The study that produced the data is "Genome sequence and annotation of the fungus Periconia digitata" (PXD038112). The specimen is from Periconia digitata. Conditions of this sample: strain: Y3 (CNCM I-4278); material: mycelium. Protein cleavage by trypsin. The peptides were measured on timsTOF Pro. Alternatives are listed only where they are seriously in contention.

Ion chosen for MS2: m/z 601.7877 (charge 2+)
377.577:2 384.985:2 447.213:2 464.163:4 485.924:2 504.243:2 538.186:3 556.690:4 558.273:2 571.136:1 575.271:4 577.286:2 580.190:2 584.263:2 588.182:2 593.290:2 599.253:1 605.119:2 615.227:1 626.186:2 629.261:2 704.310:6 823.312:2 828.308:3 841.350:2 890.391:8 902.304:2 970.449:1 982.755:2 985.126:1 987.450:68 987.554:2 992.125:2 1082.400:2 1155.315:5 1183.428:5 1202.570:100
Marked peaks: 447.213 y5, 504.243 y6, 575.271 y7, 704.310 y8, 890.391 y9, 987.450 y10, 558.273 y11^2, 593.290 parent-NH3^2, 1202.570 parent
Rank 1: SKPWEAGGGEGK (confident)
Formula: C52H79N15O18
Calculated monoisotopic mass: 1201.5728 Da
Error: -9.9 ppm
Matched intensity: 76%
Bond coverage: 7 of 11
Protein match: Uncharacterized protein (PDIGIT_LOCUS10819, A0A9W4UKL6)
Measured neutral mass: 1201.561 Da
Specificity: one end was not made by the enzyme